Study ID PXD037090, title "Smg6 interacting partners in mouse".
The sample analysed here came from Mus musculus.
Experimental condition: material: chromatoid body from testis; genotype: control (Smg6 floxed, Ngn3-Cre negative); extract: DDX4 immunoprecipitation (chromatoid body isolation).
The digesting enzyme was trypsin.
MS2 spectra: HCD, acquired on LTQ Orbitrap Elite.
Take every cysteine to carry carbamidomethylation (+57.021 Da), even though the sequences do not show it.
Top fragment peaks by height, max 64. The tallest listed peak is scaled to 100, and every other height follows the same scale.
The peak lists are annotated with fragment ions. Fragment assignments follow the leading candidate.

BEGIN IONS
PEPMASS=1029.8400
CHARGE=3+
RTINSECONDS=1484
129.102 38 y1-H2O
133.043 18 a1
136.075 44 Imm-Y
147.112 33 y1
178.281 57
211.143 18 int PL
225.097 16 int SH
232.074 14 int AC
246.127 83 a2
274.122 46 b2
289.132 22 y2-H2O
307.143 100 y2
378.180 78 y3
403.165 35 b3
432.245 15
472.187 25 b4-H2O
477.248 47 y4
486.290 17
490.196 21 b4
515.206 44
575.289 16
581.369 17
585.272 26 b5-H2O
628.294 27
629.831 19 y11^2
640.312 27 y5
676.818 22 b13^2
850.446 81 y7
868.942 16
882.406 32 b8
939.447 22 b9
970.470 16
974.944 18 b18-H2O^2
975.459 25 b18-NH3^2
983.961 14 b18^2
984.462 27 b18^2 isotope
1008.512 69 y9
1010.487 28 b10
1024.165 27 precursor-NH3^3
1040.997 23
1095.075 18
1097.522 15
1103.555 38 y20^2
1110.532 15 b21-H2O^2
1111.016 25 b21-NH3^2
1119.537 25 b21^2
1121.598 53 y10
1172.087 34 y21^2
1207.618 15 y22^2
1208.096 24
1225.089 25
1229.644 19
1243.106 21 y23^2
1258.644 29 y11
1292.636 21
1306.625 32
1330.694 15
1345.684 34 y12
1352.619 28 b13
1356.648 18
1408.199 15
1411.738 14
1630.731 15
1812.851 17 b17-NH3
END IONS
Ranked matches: {"CIESLAAHGANIDYNISHLGTPLYVACK": 0.99}
Modifications: only the fixed ones
Theoretical neutral mass: 3086.4954 Da
Precursor mass error: +0.9 ppm
Share of listed intensity explained: 75%
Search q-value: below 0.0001
Protein: Ankyrin repeat and SOCS box protein 9 (Asb9, Q91ZT8)
Position in protein: 145-172